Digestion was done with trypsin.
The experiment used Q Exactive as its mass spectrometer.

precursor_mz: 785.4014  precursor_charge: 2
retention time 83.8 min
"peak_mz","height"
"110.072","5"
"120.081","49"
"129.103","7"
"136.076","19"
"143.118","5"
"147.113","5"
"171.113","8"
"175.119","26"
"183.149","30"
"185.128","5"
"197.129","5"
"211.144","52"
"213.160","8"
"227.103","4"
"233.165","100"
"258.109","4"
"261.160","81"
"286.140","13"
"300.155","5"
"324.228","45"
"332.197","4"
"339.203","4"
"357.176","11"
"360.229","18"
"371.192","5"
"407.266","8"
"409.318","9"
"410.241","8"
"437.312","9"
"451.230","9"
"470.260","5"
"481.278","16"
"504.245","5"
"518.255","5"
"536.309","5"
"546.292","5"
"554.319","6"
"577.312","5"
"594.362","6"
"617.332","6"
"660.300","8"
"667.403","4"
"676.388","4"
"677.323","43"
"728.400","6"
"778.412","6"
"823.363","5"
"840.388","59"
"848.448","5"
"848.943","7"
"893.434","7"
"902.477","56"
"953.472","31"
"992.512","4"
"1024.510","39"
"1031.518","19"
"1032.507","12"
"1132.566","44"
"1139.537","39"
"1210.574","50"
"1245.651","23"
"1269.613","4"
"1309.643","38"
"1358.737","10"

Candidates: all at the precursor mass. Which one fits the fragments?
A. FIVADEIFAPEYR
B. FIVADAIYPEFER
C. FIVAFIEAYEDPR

Best fit: B

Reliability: confident, 99%
Fragment assignments: 120.08 [imm(F)] | 136.08 [imm(Y)] | 143.12 [internal VA-CO] | 171.11 [internal VA] | 175.12 [y1] | 185.13 [internal AI] | 213.16 [internal IV] | 227.10 [internal PE] | 233.17 [a2] | 258.11 [internal ADA] | 261.16 [b2] | 286.14 [internal VAD] | 300.16 [internal DAI] | 357.18 [internal VADA] | 360.23 [b3] | 371.19 [internal ADAI] | 451.23 [y3] | 504.25 [y8-NH3^2+] | 546.29 [b5] | 617.33 [b6] | 660.30 [y5-NH3] | 677.32 [y5] | 823.36 [y6-NH3] | 840.39 [y6] | 953.47 [y7] | 1024.51 [y8] | 1139.54 [y9] | 1210.57 [y10] | 1309.64 [y11]